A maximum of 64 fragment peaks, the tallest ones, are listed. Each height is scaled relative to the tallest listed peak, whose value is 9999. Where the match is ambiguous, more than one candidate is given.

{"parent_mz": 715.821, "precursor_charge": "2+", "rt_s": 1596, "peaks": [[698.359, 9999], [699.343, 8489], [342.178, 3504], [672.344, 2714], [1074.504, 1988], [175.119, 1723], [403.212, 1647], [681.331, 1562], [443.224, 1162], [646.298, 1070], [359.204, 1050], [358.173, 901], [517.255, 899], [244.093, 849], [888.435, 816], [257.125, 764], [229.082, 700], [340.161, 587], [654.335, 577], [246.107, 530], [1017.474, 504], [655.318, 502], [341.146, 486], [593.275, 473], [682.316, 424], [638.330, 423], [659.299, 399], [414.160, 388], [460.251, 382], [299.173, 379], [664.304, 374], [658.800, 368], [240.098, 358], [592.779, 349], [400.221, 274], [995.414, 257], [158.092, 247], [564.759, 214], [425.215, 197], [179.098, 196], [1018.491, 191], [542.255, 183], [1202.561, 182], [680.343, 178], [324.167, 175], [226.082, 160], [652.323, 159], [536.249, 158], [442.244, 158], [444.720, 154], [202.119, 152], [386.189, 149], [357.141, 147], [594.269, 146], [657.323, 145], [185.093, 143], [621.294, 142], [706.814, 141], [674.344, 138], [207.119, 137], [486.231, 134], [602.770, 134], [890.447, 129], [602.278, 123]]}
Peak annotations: {"y1 +R": 175.119, "y3 +PM": 403.212, "y4 +N": 517.255, "y5 +E": 646.298, "y6 +K[GG]": 888.435, "y6²⁺": 444.720, "y7 +E": 1017.474, "y8 +G": 1074.504, "y9 +Q": 1202.561, "y10²⁺ +D": 659.299, "b2 +[Acetyl]-AD": 229.082, "b3 +Q": 357.141, "b4 +G": 414.160, "y1-NH3": 158.092, "y3-NH3": 386.189, "y9-H2O²⁺": 592.779, "y9-NH3²⁺": 593.275, "precursor-H2O²⁺": 706.814, "int(ENP)": 341.146, "int(K[GG]EN)": 486.231}
Best match: [Acetyl]-ADQGEK[GG]ENPMR
How sure: 99%
Other possibilities: none in contention
Modifications: acetylation on the N-terminus and a diglycine remnant of ubiquitin on K6; Chemical formula: C56H91N19O23S; Calculated mass: 1429.6256 Da; Share of listed intensity explained: 24%; Backbone bonds with an ion: 9 of 10; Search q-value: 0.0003; Measured neutral mass: 1429.627 Da; Stretches of unproven order: P9-M10

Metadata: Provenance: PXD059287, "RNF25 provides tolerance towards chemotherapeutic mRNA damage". The sample under study is from Homo sapiens. The study asks how cells tolerate RNA damage caused by the chemotherapeutic nucleoside analogue azacytidine, and identifies RNF25 as a resistance factor and GCN1/GCN2 as mediators of the integrated stress response. Triple-SILAC-labelled HAP1 cells of different genotypes (control AAVS, RNF25, GCN1 or GCN2 knockout) were treated with cytidine or azacytidine for 4 hours. Labels were pooled, and ubiquitylome (diGly) and phosphoproteome enrichments were analysed. Enzyme used for proteolysis: trypsin. MS2 spectra: HCD, acquired on Q Exactive Plus.